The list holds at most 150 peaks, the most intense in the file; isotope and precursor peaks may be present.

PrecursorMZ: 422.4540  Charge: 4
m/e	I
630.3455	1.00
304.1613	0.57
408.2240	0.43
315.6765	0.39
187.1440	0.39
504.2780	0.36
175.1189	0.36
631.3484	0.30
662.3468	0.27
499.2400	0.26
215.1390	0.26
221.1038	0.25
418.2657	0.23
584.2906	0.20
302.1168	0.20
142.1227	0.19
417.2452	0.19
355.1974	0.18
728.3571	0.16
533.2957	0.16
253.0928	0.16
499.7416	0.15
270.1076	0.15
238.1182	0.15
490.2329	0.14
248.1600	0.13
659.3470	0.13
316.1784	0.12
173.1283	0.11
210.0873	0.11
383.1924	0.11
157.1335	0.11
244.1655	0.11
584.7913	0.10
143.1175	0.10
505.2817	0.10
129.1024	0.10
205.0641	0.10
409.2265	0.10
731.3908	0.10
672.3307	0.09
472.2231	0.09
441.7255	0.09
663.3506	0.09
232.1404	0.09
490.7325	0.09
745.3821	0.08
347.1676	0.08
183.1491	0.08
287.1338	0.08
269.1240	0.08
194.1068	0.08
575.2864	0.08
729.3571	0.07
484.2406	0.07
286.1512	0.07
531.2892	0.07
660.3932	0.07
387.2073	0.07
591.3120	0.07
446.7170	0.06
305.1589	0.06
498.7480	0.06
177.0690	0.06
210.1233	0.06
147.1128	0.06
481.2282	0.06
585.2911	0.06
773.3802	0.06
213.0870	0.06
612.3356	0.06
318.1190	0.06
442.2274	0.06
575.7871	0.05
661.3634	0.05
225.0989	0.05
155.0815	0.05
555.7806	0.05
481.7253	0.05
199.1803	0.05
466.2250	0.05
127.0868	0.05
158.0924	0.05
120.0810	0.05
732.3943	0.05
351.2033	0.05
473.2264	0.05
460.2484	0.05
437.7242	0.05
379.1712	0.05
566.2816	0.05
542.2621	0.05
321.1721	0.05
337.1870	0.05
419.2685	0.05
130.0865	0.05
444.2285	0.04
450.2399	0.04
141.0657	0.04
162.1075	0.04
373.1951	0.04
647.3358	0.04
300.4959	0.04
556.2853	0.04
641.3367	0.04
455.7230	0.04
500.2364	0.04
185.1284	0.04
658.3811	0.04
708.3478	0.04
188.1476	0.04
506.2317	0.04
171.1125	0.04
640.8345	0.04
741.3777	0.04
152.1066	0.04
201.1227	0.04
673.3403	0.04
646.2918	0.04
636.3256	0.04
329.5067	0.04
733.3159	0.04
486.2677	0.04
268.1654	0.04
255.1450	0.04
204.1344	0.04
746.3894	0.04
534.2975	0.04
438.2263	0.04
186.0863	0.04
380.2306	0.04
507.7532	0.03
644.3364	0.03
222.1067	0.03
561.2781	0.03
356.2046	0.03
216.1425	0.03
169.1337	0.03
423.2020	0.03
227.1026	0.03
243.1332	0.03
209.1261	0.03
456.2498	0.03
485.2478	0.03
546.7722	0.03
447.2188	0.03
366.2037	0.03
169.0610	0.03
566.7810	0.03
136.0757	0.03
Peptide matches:
- M[Oxidation]GPLGLDH[Carbamidomethyl]MASSIER - very low
- M[Oxidation]GPLGLDHM[Carbamidomethyl]ASSIER - very low
- [Carbamidomethyl]-M[Oxidation]GPLGLDHMASSIER - very low
- [Carbamidomethyl]-MGPLGLDHM[Oxidation]ASSIER - very low
The fragments leave the site open.
Precursor neutral mass: 1685.787 Da
Peak labels for the first candidate: 141.0657 -> b2-CH4SO, 158.0924 -> y1-NH3, 175.1189 -> y1, 177.0690 -> a2, 205.0641 -> b2, 209.1261 -> y3^2+, 238.1182 -> b3-CH4SO, 268.1654 -> internal-GPL, 286.1512 -> y2-H2O, 287.1338 -> y2-NH3, 302.1168 -> b3, 304.1613 -> y2, 351.2033 -> b4-CH4SO, 408.2240 -> b5-CH4SO, 409.2265 -> b5-CH4SO isotope, 417.2452 -> y3, 423.2020 -> internal-LDH[Carbamidomethyl], 444.2285 -> a5, 472.2231 -> b5, 473.2264 -> b5 isotope, 486.2677 -> y4-H2O, 504.2780 -> y4, 505.2817 -> y4 isotope, 591.3120 -> y5, 644.3364 -> y6-H2O, 662.3468 -> y6, 663.3506 -> y6 isotope

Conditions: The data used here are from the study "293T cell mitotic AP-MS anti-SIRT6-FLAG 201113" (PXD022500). Species sampled: Homo sapiens. Experimental condition: strain: HEK293T; material: cells; treatment: paclitaxel (mitotic arrest); time: mitosis; medium: DMEM with 10% fetal bovine serum; extract: anti-FLAG immunoprecipitation, in-gel digest. The proteins had been digested by trypsin. Spectra from Q Exactive HF, fragmentation method HCD.